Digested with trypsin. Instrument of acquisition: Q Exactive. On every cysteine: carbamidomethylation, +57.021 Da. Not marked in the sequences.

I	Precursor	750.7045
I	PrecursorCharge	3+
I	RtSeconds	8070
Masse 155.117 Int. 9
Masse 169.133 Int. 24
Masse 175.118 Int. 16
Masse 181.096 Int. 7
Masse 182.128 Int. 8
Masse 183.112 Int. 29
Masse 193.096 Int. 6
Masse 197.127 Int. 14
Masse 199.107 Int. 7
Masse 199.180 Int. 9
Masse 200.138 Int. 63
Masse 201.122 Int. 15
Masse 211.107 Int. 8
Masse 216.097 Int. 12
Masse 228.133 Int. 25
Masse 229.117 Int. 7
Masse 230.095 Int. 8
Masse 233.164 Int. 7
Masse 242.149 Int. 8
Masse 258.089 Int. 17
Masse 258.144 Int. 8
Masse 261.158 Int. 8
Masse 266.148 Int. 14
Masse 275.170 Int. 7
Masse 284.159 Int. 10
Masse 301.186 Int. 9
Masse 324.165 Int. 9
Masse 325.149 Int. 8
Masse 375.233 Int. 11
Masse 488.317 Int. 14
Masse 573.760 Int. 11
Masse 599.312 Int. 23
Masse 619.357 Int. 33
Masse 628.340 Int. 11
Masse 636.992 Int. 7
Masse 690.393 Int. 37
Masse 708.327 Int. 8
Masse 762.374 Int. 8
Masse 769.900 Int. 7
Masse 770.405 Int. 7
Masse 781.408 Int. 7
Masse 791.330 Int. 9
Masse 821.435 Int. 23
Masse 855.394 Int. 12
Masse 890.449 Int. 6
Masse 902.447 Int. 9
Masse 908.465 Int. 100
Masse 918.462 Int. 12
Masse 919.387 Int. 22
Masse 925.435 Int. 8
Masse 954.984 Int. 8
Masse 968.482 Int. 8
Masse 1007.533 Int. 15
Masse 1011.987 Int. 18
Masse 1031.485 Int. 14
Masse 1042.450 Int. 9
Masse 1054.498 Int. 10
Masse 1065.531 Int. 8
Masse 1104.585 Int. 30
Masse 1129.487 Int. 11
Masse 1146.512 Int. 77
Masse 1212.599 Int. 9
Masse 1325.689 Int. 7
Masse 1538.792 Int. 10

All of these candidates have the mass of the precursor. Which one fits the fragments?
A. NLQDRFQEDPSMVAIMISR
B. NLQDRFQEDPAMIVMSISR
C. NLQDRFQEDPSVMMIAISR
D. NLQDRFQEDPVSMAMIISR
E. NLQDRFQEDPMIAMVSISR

Option D, NLQDRFQEDPVSMAMIISR.

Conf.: very strong
Assignments: y1+ 175.118, y3+ 375.233, y4+ 488.317, y5+ 619.357, y6+ 690.393, y7+ 821.435, y8+ 908.465, y9+ 1007.533, y10+ 1104.585, y15++ 890.449, y17++ 1011.987, b2+ 228.133, b7+ 902.447, b8+ 1031.485, b9+ 1146.512, b9++ 573.760, b2-NH3+ 211.107, b9-NH3+ 1129.487, a2+ 200.138, PV-CO internal 169.133, IS-H2O internal 183.112, PV internal 197.127, IS internal 201.122, LQ internal 242.149, PVS-H2O internal 266.148, PVS internal 284.159